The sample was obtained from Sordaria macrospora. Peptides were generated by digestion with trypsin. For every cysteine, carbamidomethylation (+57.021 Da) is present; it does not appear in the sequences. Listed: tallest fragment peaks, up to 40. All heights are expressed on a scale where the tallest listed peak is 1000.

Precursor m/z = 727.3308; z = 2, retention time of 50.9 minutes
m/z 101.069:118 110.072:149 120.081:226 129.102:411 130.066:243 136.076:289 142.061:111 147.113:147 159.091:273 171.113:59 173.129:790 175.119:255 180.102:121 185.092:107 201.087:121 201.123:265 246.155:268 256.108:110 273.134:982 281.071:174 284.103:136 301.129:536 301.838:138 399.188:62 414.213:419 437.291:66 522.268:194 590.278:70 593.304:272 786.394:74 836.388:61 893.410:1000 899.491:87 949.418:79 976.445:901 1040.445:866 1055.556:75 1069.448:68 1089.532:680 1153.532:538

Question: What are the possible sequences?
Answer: NWIM(ox)GNEAFEAR
Est. probability: 99%

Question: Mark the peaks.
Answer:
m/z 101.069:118[n/a] 110.072:149[n/a] 120.081:226[F immonium] 129.102:411[n/a] 130.066:243[n/a] 136.076:289[n/a] 142.061:111[n/a] 147.113:147[n/a] 159.091:273[W immonium] 171.113:59[n/a] 173.129:790[n/a] 175.119:255[y(1)] 180.102:121[n/a] 185.092:107[n/a] 201.087:121[EA internal] 201.123:265[n/a] 246.155:268[y(2)] 256.108:110[n/a] 273.134:982[a(2)] 281.071:174[n/a] 284.103:136[b(2)-NH3] 301.129:536[b(2)] 301.838:138[n/a] 399.188:62[n/a] 414.213:419[b(3)] 437.291:66[n/a] 522.268:194[y(4)] 590.278:70[n/a] 593.304:272[y(5)] 786.394:74[n/a] 836.388:61[y(7)] 893.410:1000[y(8)] 899.491:87[n/a] 949.418:79[n/a] 976.445:901[y(9)-CH4SO] 1040.445:866[y(9)] 1055.556:75[n/a] 1069.448:68[n/a] 1089.532:680[y(10)-CH4SO] 1153.532:538[y(10)]

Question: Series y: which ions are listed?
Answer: y1, y2, y4, y5, y7, y8, y9 and y10.